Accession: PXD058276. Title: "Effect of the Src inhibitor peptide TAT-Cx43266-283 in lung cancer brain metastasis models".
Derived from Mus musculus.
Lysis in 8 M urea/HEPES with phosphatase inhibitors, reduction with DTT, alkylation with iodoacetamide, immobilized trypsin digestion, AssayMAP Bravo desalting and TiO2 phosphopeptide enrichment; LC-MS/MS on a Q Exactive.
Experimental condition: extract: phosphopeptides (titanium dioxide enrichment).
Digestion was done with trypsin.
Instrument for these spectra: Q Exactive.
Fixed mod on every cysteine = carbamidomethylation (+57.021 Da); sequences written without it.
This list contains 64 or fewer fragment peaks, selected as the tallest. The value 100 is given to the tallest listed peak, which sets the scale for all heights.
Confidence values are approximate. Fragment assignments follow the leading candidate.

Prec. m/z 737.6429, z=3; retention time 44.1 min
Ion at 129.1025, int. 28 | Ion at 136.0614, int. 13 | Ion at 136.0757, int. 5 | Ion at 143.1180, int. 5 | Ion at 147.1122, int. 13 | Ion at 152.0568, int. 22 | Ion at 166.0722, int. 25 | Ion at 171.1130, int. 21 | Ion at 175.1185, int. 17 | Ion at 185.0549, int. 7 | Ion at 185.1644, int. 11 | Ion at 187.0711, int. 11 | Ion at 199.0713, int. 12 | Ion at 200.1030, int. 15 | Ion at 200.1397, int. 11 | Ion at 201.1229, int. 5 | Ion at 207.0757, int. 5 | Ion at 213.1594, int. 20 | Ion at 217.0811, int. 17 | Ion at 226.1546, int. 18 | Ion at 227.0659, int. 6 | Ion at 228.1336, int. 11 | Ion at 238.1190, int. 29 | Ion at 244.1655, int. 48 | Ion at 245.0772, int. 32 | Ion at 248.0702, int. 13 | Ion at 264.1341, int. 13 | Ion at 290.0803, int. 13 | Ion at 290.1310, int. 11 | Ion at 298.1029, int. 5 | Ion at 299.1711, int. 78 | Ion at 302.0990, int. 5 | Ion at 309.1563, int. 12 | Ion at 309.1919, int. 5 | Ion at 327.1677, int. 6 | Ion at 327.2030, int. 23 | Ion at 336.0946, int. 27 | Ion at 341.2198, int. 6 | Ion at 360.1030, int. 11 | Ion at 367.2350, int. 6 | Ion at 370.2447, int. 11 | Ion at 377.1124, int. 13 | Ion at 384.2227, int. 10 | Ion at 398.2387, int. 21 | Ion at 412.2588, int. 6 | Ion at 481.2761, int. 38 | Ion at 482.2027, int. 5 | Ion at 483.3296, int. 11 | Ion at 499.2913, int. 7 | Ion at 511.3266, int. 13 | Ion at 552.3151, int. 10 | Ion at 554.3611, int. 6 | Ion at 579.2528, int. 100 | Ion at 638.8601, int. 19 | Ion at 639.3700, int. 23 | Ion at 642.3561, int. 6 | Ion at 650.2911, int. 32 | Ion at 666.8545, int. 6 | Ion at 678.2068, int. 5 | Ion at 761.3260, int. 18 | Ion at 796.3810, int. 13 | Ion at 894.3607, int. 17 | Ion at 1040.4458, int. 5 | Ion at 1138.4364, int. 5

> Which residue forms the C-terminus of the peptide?
K, that is, lysine.

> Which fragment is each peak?
129.1025,y1-H2O
143.1180,a2
147.1122,y1
171.1130,b2
185.1644,int VL-CO
187.0711,int EG
200.1030,int AQ
200.1397,int QV-CO
201.1229,int LS
213.1594,int VL
217.0811,int ED-CO
226.1546,y2-H2O
227.0659,int ED-H2O
228.1336,int QV
244.1655,y2
245.0772,int ED
248.0702,int SC
290.0803,int CE
290.1310,y5^2
299.1711,b3
302.0990,int GED
327.2030,y3-H3PO4
336.0946,int PGT[+79.9663]
341.2198,int QVL
360.1030,int DED
370.2447,a4
377.1124,int SCE
384.2227,y4-H3PO4
398.2387,b4
412.2588,int AQVL
481.2761,y5-H3PO4
482.2027,y4
483.3296,a5
511.3266,b5
552.3151,y6-H3PO4
579.2528,y5
650.2911,y6
761.3260,y7-H2O
796.3810,y8-H3PO4
894.3607,y8
1040.4458,y10-H3PO4
1138.4364,y10

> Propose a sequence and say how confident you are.
VAQVLSCEGEDEDEAPGT[+79.9663]PK
Estimated confidence: high, 99%

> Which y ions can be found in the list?
y1, y2, y4, y5, y6, y8 and y10.

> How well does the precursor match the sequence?
m/z (calc) = 737.6435; error = -0.8 ppm.